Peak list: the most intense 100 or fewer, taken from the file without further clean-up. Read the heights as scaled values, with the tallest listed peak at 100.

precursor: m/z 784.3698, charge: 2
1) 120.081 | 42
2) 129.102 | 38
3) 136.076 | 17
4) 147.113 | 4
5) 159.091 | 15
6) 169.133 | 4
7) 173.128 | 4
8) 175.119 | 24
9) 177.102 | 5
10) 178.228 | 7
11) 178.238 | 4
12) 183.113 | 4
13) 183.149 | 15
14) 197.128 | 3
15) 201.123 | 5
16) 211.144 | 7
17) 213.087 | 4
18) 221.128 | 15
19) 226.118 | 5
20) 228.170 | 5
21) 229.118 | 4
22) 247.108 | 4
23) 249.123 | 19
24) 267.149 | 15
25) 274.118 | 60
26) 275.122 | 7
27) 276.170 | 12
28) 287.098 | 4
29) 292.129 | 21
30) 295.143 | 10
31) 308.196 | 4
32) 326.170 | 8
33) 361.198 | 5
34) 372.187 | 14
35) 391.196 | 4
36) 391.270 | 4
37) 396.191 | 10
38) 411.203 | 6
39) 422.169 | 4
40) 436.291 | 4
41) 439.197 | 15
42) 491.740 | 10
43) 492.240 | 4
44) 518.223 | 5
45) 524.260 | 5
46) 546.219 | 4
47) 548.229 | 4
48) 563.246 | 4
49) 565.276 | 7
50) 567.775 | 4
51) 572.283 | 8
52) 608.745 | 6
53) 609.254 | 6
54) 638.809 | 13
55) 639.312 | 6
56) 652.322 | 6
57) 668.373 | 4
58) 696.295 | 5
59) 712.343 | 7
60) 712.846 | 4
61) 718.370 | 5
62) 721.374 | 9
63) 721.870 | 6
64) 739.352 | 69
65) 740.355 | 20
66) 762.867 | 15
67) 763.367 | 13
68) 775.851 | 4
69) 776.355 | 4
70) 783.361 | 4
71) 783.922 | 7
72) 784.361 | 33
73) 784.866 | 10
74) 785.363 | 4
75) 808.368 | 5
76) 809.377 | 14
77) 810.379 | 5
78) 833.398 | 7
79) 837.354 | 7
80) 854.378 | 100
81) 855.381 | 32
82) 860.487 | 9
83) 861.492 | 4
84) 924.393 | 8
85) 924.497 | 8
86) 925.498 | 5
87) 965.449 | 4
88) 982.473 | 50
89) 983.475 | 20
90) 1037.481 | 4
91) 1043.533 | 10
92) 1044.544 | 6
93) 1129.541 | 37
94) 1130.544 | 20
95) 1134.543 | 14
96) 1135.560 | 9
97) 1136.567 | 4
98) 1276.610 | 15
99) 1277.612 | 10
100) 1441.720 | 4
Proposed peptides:
#1 [+43.0058]-TFFFKDSQYWR, 90%
Matched intensity: 60%
Species: Homo sapiens
Order taken from the database: none
Interpreted peaks: 854.378 is y6; 739.352 is y5; 274.118 is b2-H2O; 982.473 is y7; 120.081 is imm F; 1129.541 is y8; 855.381 is y6 iso1; 175.119 is y1; 292.129 is b2; 1130.544 is y8 iso1; 740.355 is y5 iso1; 983.475 is y7 iso1; 136.076 is imm Y; 159.091 is imm W; 1276.610 is y9; 439.197 is b3; 267.149 is int FF-CO; 638.809 is y9²⁺; 276.170 is int FK; 491.740 is y7²⁺; 295.143 is int FF; 1277.612 is y9 iso1; 565.276 is y8²⁺; 837.354 is y6-NH3; 275.122 is b2-H2O iso1; 712.343 is y10²⁺; 639.312 is y9²⁺ iso1; 411.203 is a3; 652.322 is y4; 361.198 is y2; 524.260 is y3; 712.846 is y10²⁺ iso1; 965.449 is y7-NH3; 492.240 is y7²⁺ iso1; 775.851 is precursor-NH3²⁺; 776.355 is precursor-NH3²⁺ iso1; 391.196 is int FKD

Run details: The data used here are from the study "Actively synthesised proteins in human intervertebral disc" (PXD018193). The sample was sourced from Homo sapiens. Recorded for this sample: material: annulus fibrosus; treatment: ex vivo explant culture with heavy arginine and lysine in hypoxia (1% oxygen); time: 7 days; medium: arginine- and lysine-free alpha-MEM with 10% dialysed FBS, Arg6 and Lys4. Peptides were produced with trypsin as the protease. Acquisition details: instrument Orbitrap Fusion Lumos, fragmentation HCD.